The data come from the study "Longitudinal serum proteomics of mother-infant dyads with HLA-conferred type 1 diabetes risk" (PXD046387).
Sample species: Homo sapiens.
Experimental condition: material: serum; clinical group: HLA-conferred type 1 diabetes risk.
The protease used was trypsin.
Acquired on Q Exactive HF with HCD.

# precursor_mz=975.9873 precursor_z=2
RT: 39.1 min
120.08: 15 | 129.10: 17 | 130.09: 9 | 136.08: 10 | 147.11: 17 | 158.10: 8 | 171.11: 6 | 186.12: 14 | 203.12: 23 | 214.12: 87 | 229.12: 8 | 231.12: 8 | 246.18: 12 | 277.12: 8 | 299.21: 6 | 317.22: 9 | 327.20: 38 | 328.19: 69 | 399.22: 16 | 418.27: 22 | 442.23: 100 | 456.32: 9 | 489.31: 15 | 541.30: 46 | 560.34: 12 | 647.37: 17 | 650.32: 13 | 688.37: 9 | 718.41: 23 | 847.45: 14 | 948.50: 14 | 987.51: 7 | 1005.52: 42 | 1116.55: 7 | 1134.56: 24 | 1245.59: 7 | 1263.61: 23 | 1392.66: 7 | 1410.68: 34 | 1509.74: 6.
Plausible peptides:
1. [+43.0058]-AVLDVFEEGTEASAATAVK	0.90
Mods: carbamylation on the N-terminus; Formula: C84H135N21O32; Theoretical neutral mass: 1949.9582 Da; Precursor mass error: +0.9 ppm; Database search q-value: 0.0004; From protein: Alpha-1-antichymotrypsin (SERPINA3, P01011); Position in protein: 361-379
Ions assigned:
b4 442.23
b2 214.12
int(VLD) 328.19
b5 541.30
y11 1005.52
b3 327.20
y14 1410.68
y12 1134.56
y8 718.41
y13 1263.61
y4 418.27
y7 647.37
y1 147.11
y1-H2O 129.10
Imm-F 120.08
y5 489.31
y9 847.45
y10 948.50
a2 186.12
y2 246.18
y6 560.34
y3 317.22
b6 688.37
y1-NH3 130.09
int(LD) 229.12
int(FE) 277.12
y13-H2O 1245.59
y12-H2O 1116.55
y14-H2O 1392.66
y11-H2O 987.51
y15 1509.74
int(AV) 171.11
a3 299.21